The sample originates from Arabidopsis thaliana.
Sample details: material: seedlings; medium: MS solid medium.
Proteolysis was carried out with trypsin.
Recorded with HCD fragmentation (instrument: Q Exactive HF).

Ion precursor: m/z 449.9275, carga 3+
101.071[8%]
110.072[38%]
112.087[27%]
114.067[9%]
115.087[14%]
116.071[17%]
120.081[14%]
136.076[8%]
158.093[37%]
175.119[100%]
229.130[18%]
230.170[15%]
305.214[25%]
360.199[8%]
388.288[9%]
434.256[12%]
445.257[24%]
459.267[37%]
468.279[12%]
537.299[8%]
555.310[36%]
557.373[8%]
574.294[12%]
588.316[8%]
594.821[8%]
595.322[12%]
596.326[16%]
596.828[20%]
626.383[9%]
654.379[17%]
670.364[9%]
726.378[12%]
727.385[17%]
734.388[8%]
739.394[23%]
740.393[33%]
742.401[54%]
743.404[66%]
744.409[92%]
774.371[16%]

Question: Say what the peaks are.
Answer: immonium Q at 101.071; immonium R-NH3 at 112.087; y1-NH3 at 158.093; y1 at 175.119; whole tag at 305.214; y3 at 360.199; b5++ at 445.257; y4 at 459.267; b2-NH3 at 557.373; y5 at 574.294; y7 at 774.371

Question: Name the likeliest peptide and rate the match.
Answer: [TMTpro]-LRAEDVQGR 0.99

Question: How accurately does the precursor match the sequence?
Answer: The theoretical m/z is 449.9270, which gives an error of +1.2 ppm.

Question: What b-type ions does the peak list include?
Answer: b5.